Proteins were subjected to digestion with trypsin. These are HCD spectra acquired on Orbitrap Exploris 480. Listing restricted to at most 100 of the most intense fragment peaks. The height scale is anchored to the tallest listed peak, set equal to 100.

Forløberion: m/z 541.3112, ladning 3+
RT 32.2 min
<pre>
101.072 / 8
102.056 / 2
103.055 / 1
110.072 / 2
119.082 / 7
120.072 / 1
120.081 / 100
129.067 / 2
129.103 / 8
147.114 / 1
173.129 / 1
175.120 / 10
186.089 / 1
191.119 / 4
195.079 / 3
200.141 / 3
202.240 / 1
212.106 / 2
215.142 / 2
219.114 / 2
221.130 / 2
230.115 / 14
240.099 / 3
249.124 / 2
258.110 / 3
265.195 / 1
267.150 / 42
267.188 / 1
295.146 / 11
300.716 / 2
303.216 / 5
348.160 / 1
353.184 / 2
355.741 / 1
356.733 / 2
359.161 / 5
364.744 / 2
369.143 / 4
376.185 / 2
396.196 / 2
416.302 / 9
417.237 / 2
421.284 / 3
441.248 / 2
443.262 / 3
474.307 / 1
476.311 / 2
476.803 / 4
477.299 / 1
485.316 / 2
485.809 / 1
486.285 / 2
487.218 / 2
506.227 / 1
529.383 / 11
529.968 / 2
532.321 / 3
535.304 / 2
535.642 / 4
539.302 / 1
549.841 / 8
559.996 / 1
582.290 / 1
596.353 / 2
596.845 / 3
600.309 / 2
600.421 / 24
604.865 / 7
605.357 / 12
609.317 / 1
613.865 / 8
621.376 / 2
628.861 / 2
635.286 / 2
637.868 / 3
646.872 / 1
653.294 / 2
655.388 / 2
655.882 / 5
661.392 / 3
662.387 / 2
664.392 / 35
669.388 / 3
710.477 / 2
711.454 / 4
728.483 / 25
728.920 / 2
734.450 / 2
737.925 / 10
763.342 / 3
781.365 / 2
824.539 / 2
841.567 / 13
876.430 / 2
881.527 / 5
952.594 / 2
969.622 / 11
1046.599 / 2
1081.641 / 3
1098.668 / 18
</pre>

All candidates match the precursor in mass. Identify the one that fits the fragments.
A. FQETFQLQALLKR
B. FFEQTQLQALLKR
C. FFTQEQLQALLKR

C, namely FFTQEQLQALLKR. Tally of matched b and y ions: 17 for A, 18 for B and 22 for C.

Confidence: 99%
Peaks accounted for: {"101.072": "imm. Q", "102.056": "imm. E", "120.081": "imm. F", "175.120": "y1", "200.141": "y3-17(2+)", "212.106": "internal TQ-18", "221.130": "internal FT-28", "230.115": "internal TQ", "240.099": "internal QE-18", "249.124": "internal FT", "258.110": "internal QE", "265.195": "y4(2+)", "267.150": "a2", "295.146": "b2", "300.716": "y5(2+)", "303.216": "y2", "364.744": "y6(2+)", "396.196": "b3", "416.302": "y3", "421.284": "y7(2+)", "441.248": "internal QLQA", "443.262": "y11(3+)", "476.803": "y8-17(2+)", "485.316": "y8(2+)", "487.218": "internal TQEQ", "506.227": "internal FTQE", "529.383": "y4", "535.304": "precursor-18(3+)", "535.642": "precursor-18(3+) isotope", "549.841": "y9(2+)", "600.421": "y5", "604.865": "y10-18(2+)", "605.357": "y10-17(2+)", "613.865": "y10(2+)", "635.286": "b5-18", "653.294": "b5", "655.388": "y11-18(2+)", "655.882": "y11-17(2+)", "664.392": "y11(2+)", "711.454": "y6-17", "728.483": "y6", "728.920": "y12-18(2+)", "737.925": "y12(2+)", "763.342": "b6-18", "781.365": "b6", "824.539": "y7-17", "841.567": "y7", "876.430": "b7-18", "952.594": "y8-17", "969.622": "y8", "1081.641": "y9-17", "1098.668": "y9"}